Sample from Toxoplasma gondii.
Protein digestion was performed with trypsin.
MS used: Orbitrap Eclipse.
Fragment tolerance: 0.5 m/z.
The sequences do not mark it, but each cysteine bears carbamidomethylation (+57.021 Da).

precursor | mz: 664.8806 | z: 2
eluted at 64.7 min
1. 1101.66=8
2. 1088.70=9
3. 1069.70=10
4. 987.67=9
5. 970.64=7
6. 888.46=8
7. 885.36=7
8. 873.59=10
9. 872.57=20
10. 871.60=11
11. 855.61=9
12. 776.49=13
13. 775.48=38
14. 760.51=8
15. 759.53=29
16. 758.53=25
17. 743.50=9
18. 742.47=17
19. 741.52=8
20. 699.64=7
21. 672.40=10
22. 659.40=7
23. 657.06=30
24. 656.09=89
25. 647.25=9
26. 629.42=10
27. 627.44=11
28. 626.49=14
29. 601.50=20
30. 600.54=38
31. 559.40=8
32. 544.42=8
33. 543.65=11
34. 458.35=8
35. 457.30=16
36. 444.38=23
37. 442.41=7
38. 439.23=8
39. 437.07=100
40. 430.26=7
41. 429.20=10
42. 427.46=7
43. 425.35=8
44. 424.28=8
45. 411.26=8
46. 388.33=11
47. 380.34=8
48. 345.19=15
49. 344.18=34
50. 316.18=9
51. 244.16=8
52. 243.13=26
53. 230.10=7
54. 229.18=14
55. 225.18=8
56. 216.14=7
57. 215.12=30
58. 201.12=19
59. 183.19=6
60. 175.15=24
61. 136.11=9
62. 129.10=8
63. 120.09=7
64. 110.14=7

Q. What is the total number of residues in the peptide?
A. Number of residues: 11.

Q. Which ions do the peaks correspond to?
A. 175.15 -> y1, 444.38 -> y3, 559.40 -> y4, 672.40 -> y5, 759.53 -> y6, 380.34 -> y6^2+, 872.57 -> y7, 437.07 -> y7^2+, 987.67 -> y8, 600.54 -> y10^2+, 243.13 -> b2, 457.30 -> b4, 885.36 -> b8, 427.46 -> y3-NH3, 741.52 -> y6-H2O, 970.64 -> y8-NH3, 225.18 -> b2-H2O, 439.23 -> b4-H2O, 215.12 -> a2, 429.20 -> a4, 629.42 -> a6, 742.47 -> y6-NH3 or a7, 656.09 -> p-H2O^2+, 760.51 -> y6 isotope, 873.59 -> y7 isotope

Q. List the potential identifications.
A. EIVDLSLDRIR (0.99)

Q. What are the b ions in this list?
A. b2, b4 and b8.